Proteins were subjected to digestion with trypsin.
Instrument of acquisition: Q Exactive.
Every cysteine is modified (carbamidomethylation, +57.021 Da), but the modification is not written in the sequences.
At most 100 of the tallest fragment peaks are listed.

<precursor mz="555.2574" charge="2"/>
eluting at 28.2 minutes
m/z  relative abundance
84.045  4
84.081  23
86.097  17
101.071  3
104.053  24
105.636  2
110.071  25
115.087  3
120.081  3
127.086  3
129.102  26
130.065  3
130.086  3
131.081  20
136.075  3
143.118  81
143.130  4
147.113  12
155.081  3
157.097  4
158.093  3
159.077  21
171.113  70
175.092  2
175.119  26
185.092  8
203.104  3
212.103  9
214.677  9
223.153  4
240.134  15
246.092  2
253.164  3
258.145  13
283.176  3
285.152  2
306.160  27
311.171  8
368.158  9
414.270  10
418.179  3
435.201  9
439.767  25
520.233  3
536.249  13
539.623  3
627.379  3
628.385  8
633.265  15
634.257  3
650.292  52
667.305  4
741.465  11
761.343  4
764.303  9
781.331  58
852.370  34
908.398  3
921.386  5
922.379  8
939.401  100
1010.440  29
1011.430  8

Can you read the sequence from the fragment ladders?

Since the precursor at m/z 555.2574 has charge 2+, its neutral mass is 1108.500 Da.

We read the y series from the C-terminus, starting from water plus a proton (19.018):
y1 175.119: +156.101 = R
y2 306.160: +131.041 = M
y3 435.201: +129.041 = E
y4 536.249: +101.048 = T
y5 650.292: +114.043 = N
y6 781.331: +131.039 = M
y7 852.370: +71.039 = A
y8 939.401: +87.031 = S
y9 1010.440: +71.039 = A
From the final y ion to the whole peptide (MH+): 99.07 = V

Reading the b ions from the N-terminus, with a proton (1.007) as the start:
b2 171.113: +170.106 = possibly A + V, or G + L/I (order not shown)
b3 258.145: +87.032 = S

For the matched peptide, VASAMNTEMR, the calculated mass is 1108.501 Da.

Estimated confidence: almost certain, 99%
Peaks accounted for: Imm-E-H2O = 84.05 | Imm-M = 104.05 | internal AS-CO = 131.08 | a2 = 143.12 | y1-NH3 = 158.09 | internal AS = 159.08 | b2 = 171.11 | y1 = 175.12 | b3-H2O = 240.13 | internal MN = 246.09 | b3 = 258.15 | y2 = 306.16 | b4-H2O = 311.17 | y3-NH3 = 418.18 | y3 = 435.20 | y4 = 536.25 | y5-NH3 = 633.27 | y5 = 650.29 | y6-NH3 = 764.30 | y6 = 781.33 | y7 = 852.37 | y8-H2O = 921.39 | y8-NH3 = 922.38 | y8 = 939.40 | y9 = 1010.44